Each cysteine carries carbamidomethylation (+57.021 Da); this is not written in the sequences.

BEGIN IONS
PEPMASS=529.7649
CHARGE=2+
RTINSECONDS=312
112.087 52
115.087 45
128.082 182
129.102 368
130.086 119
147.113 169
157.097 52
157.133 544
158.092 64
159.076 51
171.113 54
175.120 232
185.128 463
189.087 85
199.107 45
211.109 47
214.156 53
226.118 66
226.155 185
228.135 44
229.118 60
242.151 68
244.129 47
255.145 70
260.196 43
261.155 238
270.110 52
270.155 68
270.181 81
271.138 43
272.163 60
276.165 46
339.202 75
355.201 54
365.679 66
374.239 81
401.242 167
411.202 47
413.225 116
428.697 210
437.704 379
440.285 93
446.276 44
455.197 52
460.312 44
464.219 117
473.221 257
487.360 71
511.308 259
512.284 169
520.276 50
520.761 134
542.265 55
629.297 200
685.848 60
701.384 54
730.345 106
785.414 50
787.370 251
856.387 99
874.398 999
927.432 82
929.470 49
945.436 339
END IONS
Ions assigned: y1 (175.12), y2 (276.17), y3 (413.23), y4 (542.27), y5 (629.30), y6 (730.35), y6++ (365.68), y7 (787.37), y8 (874.40), y8++ (437.70), y9 (945.44), y9++ (473.22), b2 (185.13), b3 (272.16), y1-NH3 (158.09), y8-H2O (856.39), y8-H2O++ (428.70), y9-H2O (927.43), y9-H2O++ (464.22), a2 (157.13), parent-H2O++ (520.76), AS internal (159.08), TS internal (189.09), Imm-R-NH3 (112.09)
Ranking:
- IASGTSEHTR 99%
Molecular formula: C42H71N15O17; Explained intensity: 58%; Backbone bonds with an ion: 9 of 9; Measured neutral mass: 1057.515 Da; Cleavage: one end was not made by the enzyme

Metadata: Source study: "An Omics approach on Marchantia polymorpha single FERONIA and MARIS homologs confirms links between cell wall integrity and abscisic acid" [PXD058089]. Organism(s): Marchantia polymorpha. The sample: run type: fraction series; material: thallus with rhizoids; pooled conditions: Tak-1, Tak-2, Mpfer-1, Mpmri-1; extract: strong cation exchange fractionation; fraction: SCX fraction 7. Peptides were generated by digestion with trypsin. These are HCD spectra acquired on Q Exactive Plus.